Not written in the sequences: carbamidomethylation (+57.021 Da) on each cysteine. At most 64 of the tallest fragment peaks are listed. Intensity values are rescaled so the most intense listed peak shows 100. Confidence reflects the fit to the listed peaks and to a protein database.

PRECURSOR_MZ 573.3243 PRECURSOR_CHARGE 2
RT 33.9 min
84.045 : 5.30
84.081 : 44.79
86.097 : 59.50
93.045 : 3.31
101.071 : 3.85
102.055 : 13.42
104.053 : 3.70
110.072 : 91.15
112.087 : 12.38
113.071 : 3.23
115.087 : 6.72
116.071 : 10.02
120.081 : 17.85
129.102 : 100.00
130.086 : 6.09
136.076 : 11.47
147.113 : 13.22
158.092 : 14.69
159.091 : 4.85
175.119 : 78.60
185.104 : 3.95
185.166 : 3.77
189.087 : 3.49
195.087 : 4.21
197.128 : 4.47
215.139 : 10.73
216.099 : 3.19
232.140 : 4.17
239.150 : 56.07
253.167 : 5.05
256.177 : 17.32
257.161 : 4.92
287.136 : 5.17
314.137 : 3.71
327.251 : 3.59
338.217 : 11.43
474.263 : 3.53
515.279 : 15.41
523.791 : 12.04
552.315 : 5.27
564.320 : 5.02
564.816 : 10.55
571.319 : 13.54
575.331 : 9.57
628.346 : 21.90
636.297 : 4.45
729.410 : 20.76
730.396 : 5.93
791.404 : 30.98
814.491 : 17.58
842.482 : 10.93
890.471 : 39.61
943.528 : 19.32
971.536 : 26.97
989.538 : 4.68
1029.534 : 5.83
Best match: VRVYGPGLER
How sure: 0.99
Other contenders: none found
Mods: none | Formula: C51H84N16O14 | Precursor error: -1.1 ppm | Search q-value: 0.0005 | Source protein: Uncharacterized protein (DPMN_118122, A0A9D4JN80) | Species: Dreissena polymorpha | Observed mass: 1144.634 Da
Peak identities: {"imm. E-H2O": 84.05, "imm. L/I": 86.10, "imm. E": 102.06, "imm. R-NH3": 112.09, "imm. Y": 136.08, "y1-NH3": 158.09, "y1": 175.12, "b2-NH3": 239.15, "b2": 256.18, "y2-NH3": 287.14, "a3": 327.25, "b3-NH3": 338.22, "y4": 474.26, "y9-NH3++": 515.28, "y9++": 523.79, "p-H2O++": 564.32, "p-NH3++": 564.82, "y5": 571.32, "b5": 575.33, "y6": 628.35, "b7": 729.41, "y7": 791.40, "a8": 814.49, "b8": 842.48, "y8": 890.47, "b9": 971.54}

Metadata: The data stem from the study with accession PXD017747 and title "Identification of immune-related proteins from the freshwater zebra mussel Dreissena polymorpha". The sample was sourced from Dreissena polymorpha. Protein cleavage by trypsin. The instrument was Q Exactive HF.